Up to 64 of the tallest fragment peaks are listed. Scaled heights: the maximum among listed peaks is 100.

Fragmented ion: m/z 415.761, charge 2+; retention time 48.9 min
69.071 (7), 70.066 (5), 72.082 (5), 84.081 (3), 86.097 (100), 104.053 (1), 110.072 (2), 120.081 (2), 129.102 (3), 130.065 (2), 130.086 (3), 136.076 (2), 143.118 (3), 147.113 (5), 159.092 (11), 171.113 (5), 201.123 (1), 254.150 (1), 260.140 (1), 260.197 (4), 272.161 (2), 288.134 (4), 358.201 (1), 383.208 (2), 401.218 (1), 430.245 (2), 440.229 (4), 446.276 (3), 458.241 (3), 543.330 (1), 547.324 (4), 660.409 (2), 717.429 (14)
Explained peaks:
mz,ion
147.113,y1 +K
260.197,y2 +I
446.276,y3 +W
547.324,y4 +T
660.409,y5 +L
717.429,y6 +G
171.113,b2 +IG
129.102,y1-H2O
130.086,y1-NH3
143.118,a2
254.150,int(GLT-H2O)
260.140,int(TW-CO)
272.161,int(GLT)
288.134,int(TW)
383.208,int(LTW-H2O)
401.218,int(LTW)
458.241,int(GLTW)
84.081,Imm-K-NH3
86.097,Imm-L/I
159.092,Imm-W
Ranking: {"IGLTWIK": "99%"}
PTMs: none
Chemical formula: C41H67N9O9
Calculated mass: 829.5062 Da
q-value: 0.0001
Neutral mass: 829.507 Da

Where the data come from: Protease: trypsin. MS2 fragmentation method: HCD.